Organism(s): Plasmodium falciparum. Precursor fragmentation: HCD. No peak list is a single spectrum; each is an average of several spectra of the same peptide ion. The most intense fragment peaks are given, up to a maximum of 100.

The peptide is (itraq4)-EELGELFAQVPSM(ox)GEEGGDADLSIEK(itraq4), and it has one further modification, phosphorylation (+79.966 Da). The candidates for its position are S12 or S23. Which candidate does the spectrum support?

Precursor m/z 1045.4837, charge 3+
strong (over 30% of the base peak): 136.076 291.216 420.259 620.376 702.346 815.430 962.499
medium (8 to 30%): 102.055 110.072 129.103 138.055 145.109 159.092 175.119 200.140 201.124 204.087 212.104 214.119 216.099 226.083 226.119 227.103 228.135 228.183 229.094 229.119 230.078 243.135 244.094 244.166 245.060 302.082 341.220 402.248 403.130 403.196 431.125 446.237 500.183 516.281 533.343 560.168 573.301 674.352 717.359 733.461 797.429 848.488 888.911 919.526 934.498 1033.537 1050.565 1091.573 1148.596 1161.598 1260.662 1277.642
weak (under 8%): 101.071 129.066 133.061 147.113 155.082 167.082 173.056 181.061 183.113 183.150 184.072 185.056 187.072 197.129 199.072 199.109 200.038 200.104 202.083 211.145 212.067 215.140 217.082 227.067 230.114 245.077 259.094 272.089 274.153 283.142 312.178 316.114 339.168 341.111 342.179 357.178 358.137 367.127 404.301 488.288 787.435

There is a fit between y(4)+ at 620.376, y(5)+ at 733.461 and y(10)+ at 1148.596 and S12, and none between y(4)+ at 620.376, y(5)+ at 733.461 and y(10)+ at 1148.596 and S23. The modification sits at S12, so the peptide is (itraq4)-EELGELFAQVPS(ph)M(ox)GEEGGDADLSIEK(itraq4).

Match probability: 99%
Fragment assignments: [(815.430, "b(6)+"), (702.346, "b(5)+"), (291.216, "y(1)+"), (962.499, "b(7)+"), (420.259, "y(2)+"), (620.376, "y(4)+"), (1161.598, "b(9)+"), (1033.537, "b(8)+"), (1148.596, "y(10)+"), (733.461, "y(5)+"), (516.281, "b(3)+"), (919.526, "y(7)+"), (533.343, "y(3)+"), (403.196, "b(2)+"), (244.094, "int. EGG"), (228.135, "int. QV"), (848.488, "y(6)+"), (573.301, "b(4)+"), (888.911, "y(16)-H3PO4++"), (230.078, "int. GGD"), (201.124, "int. LS"), (1277.642, "y(11)+"), (145.109, "whole tag"), (200.140, "int. QV-CO"), (402.248, "y(2)-H2O+"), (1260.662, "b(10)+"), (934.498, "a(7)+"), (226.083, "int. EGG-H2O"), (674.352, "a(5)+"), (1091.573, "y(9)+"), (446.237, "int. FAQV"), (102.055, "immonium E"), (229.119, "int. DL"), (243.135, "int. EL"), (274.153, "b(1)+"), (200.104, "int. AQ"), (488.288, "a(3)+"), (787.435, "a(6)+"), (101.071, "immonium Q"), (183.113, "int. LS-H2O"), (259.094, "int. EE"), (187.072, "int. GE"), (316.114, "int. GEE"), (197.129, "int. VP"), (173.056, "int. GD"), (215.140, "int. EL-CO")]